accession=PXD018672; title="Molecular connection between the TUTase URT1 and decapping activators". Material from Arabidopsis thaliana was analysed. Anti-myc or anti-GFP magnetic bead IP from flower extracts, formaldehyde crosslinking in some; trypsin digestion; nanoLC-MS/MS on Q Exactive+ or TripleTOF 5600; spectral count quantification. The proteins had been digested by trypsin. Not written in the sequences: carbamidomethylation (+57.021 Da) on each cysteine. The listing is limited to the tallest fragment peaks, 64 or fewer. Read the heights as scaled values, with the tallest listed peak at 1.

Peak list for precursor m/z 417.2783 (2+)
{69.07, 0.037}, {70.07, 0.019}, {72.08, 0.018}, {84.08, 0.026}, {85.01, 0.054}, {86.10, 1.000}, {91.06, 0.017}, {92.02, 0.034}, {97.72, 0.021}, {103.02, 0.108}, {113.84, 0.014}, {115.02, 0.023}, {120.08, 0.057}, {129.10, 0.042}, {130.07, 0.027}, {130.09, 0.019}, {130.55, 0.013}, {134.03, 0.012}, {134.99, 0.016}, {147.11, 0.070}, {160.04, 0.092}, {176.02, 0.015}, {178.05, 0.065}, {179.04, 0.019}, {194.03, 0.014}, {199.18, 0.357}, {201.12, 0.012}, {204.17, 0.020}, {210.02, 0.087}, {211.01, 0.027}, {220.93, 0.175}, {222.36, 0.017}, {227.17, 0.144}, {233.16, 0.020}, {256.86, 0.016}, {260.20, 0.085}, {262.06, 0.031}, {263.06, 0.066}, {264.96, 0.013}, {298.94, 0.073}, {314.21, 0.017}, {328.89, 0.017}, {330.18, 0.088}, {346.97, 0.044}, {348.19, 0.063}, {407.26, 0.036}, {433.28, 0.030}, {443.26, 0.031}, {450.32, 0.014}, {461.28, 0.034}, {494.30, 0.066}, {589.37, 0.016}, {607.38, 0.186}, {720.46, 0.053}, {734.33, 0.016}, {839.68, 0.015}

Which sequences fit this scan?
ILISFIK [fairly high]

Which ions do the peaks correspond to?
m/z 147.11: y1
m/z 260.20: y2
m/z 407.26: y3
m/z 494.30: y4
m/z 607.38: y5
m/z 720.46: y6
m/z 227.17: b2
m/z 129.10: y1-H2O
m/z 130.09: y1-NH3
m/z 589.37: y5-H2O
m/z 199.18: a2
m/z 314.21: int. LIS
m/z 330.18: int. ISF-H2O
m/z 348.19: int. ISF
m/z 461.28: int. LISF
m/z 84.08: imm K-NH3
m/z 86.10: imm L/I
m/z 120.08: imm F

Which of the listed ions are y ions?
y1, y2, y3, y4, y5 and y6.

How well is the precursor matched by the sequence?
Since the calculated m/z is 417.2784, the error works out to -0.2 ppm.

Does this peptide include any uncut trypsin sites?
None present.

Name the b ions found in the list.
b2.